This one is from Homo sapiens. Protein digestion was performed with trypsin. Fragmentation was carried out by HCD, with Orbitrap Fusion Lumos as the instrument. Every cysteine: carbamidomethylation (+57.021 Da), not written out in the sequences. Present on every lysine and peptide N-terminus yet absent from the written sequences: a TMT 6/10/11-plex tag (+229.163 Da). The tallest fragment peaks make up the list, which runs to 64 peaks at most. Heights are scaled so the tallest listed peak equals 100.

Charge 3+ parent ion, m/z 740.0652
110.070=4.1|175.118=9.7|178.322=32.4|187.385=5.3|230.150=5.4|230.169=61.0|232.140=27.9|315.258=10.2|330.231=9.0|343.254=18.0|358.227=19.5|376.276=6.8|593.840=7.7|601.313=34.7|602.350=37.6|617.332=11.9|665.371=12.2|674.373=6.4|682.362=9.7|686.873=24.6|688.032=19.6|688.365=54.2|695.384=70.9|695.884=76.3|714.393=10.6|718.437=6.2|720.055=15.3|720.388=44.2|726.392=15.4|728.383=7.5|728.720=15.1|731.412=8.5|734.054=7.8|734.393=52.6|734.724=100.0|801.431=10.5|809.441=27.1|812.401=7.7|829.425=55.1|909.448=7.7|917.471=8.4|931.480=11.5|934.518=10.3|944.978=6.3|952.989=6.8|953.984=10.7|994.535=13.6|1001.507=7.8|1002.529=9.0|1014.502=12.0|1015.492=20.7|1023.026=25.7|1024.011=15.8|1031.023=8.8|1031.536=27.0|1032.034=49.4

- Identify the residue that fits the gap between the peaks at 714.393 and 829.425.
  For a gap of 115.032, the match is aspartate (D), with residue mass 115.027.

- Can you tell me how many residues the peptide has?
  The peptide is 15 residues long.

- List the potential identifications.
  QQDLDGELRSEKEGR, probability 0.99

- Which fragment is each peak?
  {"parent-NH3^3 iso1": 734.724, "y10^2 iso1": 695.884, "y10^2": 695.384, "intact tag": 230.169, "b5": 829.425, "parent-NH3^3": 734.393, "y8^2": 602.350, "b3": 601.313, "y2": 232.140, "y12^2": 809.441, "y10-NH3^2": 686.873, "b7": 1015.492, "b1": 358.227, "b4": 714.393, "a5": 801.431, "y6": 934.518, "y1": 175.118, "a1": 330.231, "parent-H2O^3": 734.054, "b5-NH3": 812.401, "y8-NH3^2": 593.840, "y4": 718.437}